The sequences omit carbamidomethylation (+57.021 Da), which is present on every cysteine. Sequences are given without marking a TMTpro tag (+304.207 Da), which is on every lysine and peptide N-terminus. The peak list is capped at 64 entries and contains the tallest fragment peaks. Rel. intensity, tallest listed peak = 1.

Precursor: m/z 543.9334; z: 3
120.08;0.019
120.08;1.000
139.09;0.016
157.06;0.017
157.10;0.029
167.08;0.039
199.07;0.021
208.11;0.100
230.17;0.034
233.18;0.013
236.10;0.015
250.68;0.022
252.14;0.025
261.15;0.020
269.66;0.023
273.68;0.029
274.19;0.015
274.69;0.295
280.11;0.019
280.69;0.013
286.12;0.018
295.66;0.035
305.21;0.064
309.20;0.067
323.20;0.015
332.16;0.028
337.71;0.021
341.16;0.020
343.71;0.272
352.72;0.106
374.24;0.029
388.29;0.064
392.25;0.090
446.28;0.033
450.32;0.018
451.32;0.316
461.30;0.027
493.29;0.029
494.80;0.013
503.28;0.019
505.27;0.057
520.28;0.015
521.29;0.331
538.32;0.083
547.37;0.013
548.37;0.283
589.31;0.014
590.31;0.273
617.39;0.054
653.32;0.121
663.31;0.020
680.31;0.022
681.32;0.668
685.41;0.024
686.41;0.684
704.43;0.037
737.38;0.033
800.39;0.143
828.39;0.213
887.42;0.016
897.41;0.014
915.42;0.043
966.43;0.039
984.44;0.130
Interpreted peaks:
| m/z | ion |
|---|---|
| 120.08 | immonium F |
| 274.69 | y(2)^2 |
| 305.21 | tag ion |
| 309.20 | y(3)-H3PO4^2 |
| 352.72 | y(4)-H3PO4^2 |
| 392.25 | b(1) |
| 451.32 | y(1) |
| 493.29 | a(2) |
| 503.28 | b(2)-H2O |
| 521.29 | b(2) |
| 548.37 | y(2) |
| 617.39 | y(3)-H3PO4 |
| 653.32 | a(3) |
| 663.31 | b(3)-H2O |
| 681.32 | b(3) |
| 704.43 | y(4)-H3PO4 |
| 800.39 | a(4) |
| 828.39 | b(4) |
| 887.42 | a(5) |
| 897.41 | b(5)-H2O |
| 915.42 | b(5) |
| 984.44 | b(6)-H3PO4 |
First choice: SECFSS(ph)PK
Assignment confidence: 99%
Modifications: phosphorylation on S6
Elemental formula: C55[13C]14H111N12[15N]4O24PS
Calculated mass: 1628.7767 Da
Matched intensity: 64%
Protein match: ORC ubiquitin ligase 1 (OBI1, Q5W0B1)
Measured neutral mass: 1628.778 Da
Order taken from the database: none

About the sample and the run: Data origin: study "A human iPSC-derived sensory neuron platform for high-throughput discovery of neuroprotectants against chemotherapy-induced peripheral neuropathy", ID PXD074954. The sample derives from Homo sapiens. Recorded for this sample: run type: fraction series; extract: Fe-NTA phosphopeptide enrichment; fraction: 18. The proteins were cleaved with trypsin. These are HCD spectra acquired on Orbitrap Ascend.